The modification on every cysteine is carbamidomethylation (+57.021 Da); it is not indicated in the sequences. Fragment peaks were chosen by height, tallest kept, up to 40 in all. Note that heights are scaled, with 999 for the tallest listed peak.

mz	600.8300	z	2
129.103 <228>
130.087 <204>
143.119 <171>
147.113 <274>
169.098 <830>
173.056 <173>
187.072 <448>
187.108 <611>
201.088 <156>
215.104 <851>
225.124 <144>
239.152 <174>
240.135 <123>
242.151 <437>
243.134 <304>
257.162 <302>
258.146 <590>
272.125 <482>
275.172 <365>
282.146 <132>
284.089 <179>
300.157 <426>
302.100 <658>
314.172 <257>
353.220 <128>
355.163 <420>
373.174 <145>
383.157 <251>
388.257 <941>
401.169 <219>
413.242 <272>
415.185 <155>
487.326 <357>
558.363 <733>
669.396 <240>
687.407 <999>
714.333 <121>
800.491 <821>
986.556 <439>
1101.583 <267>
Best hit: VDGEIEAVLQK
Estimated confidence: 0.99
Theoretical neutral mass: 1199.6398 Da
Intensity explained: 88%
Source protein: Nuclear valosin-containing protein-like (NVL, O15381)
Protein positions: 238-248
Organism: Homo sapiens
Neutral mass: 1199.645 Da
Order taken from the database: none
Peaks accounted for: 129.103 (y1-H2O); 130.087 (y1-NH3); 147.113 (y1); 173.056 (int. DG); 187.072 (int. GE); 187.108 (a2); 201.088 (int. EA); 215.104 (b2); 225.124 (int. EI-H2O); 242.151 (int. LQ); 243.134 (int. EI); 257.162 (y2-H2O); 258.146 (y2-NH3); 272.125 (b3); 275.172 (y2); 282.146 (int. GEI-H2O); 284.089 (int. DGE-H2O); 300.157 (int. GEI); 302.100 (int. DGE); 314.172 (int. IEA); 373.174 (a4); 383.157 (b4-H2O); 388.257 (y3); 401.169 (b4); 413.242 (int. IEAV); 415.185 (int. DGEI); 487.326 (y4); 558.363 (y5); 669.396 (y6-H2O); 687.407 (y6); 714.333 (b7); 800.491 (y7); 986.556 (y9); 1101.583 (y10)

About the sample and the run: Derived from Homo sapiens. The spectra were recorded with HCD fragmentation.